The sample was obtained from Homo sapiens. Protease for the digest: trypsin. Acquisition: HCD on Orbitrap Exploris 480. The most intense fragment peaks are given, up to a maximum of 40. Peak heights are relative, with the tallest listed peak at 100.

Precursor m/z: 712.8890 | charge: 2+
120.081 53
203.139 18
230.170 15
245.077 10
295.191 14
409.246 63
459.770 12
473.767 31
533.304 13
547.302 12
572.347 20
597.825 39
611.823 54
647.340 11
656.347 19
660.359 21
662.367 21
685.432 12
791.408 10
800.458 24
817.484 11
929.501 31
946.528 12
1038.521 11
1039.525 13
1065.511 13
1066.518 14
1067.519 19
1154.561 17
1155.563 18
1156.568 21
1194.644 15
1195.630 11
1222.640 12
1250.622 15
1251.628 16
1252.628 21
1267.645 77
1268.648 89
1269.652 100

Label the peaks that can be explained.
y2 203.139
b4 817.484
b4^2 409.246
b5 946.528
b5^2 473.767
b6^2 547.302
b7 1222.640
b7^2 611.823
b8^2 647.340
b2-NH3 572.347
b3-NH3 685.432
b4-NH3 800.458
b5-NH3 929.501
a7 1194.644
F immonium 120.081

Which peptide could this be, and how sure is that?
(+304.21)-QRIDEFEAL
Certainty: almost certain

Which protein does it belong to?
Ezrin (EZR, P15311), residues 578 to 586.